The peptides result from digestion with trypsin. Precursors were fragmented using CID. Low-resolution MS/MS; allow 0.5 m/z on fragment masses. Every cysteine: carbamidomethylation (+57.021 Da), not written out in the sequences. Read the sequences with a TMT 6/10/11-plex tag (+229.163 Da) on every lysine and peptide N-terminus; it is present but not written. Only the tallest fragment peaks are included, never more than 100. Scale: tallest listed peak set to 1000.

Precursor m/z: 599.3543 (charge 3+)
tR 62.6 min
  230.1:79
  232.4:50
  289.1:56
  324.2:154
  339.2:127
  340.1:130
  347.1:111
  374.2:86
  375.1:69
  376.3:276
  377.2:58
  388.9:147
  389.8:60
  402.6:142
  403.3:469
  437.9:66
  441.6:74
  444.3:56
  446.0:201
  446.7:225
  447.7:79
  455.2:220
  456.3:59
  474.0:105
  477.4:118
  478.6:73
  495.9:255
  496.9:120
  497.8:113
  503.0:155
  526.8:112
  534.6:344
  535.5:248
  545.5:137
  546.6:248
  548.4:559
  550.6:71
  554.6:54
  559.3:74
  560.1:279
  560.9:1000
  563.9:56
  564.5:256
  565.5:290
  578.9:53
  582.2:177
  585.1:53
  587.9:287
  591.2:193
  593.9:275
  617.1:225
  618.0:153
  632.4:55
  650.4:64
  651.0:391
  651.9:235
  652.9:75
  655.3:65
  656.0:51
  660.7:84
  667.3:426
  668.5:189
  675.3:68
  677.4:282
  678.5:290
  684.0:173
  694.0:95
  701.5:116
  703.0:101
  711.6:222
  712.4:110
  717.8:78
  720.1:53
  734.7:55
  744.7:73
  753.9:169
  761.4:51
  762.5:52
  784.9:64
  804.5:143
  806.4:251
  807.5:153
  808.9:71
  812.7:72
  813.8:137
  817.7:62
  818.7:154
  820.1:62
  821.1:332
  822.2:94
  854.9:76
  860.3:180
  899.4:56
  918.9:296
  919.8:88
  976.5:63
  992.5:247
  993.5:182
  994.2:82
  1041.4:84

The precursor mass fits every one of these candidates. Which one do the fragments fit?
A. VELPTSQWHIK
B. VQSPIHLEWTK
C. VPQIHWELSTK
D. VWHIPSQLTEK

C. Tally of matched b and y ions: 5 for A, 6 for B, 19 for C and 2 for D.

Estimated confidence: high, 99%
Peaks accounted for: [(339.2, "y_4++"), (376.3, "y_1"), (377.2, "y_1 isotope"), (477.4, "y_2"), (495.9, "b_6++"), (565.5, "y_7++"), (650.4, "b_4-NH3"), (667.3, "b_4"), (668.5, "b_4 isotope"), (677.4, "y_4"), (804.5, "b_5"), (806.4, "y_5"), (807.5, "y_5 isotope"), (992.5, "y_6"), (993.5, "y_6 isotope")]